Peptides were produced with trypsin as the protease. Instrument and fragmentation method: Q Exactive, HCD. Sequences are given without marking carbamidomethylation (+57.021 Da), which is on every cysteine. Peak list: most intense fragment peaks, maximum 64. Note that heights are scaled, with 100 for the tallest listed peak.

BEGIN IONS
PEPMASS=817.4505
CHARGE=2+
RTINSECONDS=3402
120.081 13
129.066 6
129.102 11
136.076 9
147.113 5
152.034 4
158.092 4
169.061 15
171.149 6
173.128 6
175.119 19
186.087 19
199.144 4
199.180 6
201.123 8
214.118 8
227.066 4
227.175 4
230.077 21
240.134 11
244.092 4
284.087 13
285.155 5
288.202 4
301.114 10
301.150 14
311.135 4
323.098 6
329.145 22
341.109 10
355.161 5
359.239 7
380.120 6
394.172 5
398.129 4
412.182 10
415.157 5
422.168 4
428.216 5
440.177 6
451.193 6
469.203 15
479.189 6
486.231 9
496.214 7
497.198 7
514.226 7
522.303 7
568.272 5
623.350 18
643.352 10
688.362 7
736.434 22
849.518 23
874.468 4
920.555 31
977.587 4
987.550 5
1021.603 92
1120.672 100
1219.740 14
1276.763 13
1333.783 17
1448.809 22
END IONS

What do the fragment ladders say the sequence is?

Precursor m/z 817.4505 at 2+ works out to 1632.886 Da neutral mass.

y series, C-terminal residue first, counted from water plus a proton (19.018):
y1 175.119: +156.101 = R
y2 288.202: +113.083 = L/I
y3 359.239: +71.037 = A
y4 522.303: +163.064 = Y
y5 623.350: +101.047 = T
y6 736.434: +113.084 = L/I
y7 849.518: +113.084 = L/I
y8 920.555: +71.037 = A
y9 1021.603: +101.048 = T
y10 1120.672: +99.069 = V
y11 1219.740: +99.068 = V
y12 1276.763: +57.023 = G
y13 1333.783: +57.020 = G
y14 1448.809: +115.026 = D
Going from the last y ion to the whole peptide (MH+): 185.08 = possibly A + N, or G + Q

From a start of one proton (1.007), the b ions read from the N-terminal end:
b2 186.087: +185.080 = possibly A + N, or G + Q
b3 301.114: +115.027 = D
b? 415.157: +114.043 = tentatively N, or G + G
b? 514.226: +99.069 = V

Sequence with mass gaps: [185.080 Da]DGGVVTALLTYALR. Read L as L or I.

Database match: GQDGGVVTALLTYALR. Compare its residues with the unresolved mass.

The gap of 185.080 is GQ, calculated 185.080.
Total: 1632.884 Da calculated, 1632.886 Da from the precursor.

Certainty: 0.99
Annotated peaks: 136.076: immonium Y | 158.092: a2 | 169.061: b2-NH3 | 171.149: internal VV-CO | 173.128: internal VT-CO | 175.119: y1 | 186.087: b2 | 199.144: internal VV | 199.180: internal LL-CO | 201.123: internal VT | 214.118: internal GGV | 227.175: internal LL | 230.077: internal DGG | 244.092: internal QD | 284.087: b3-NH3 | 288.202: y2 | 301.114: b3 | 329.145: internal DGGV | 341.109: b4-NH3 | 359.239: y3 | 398.129: b5-NH3 | 415.157: b5 | 486.231: a6 | 496.214: b6-H2O | 497.198: b6-NH3 | 514.226: b6 | 522.303: y4 | 623.350: y5 | 736.434: y6 | 849.518: y7 | 920.555: y8 | 1021.603: y9 | 1120.672: y10 | 1219.740: y11 | 1276.763: y12 | 1333.783: y13 | 1448.809: y14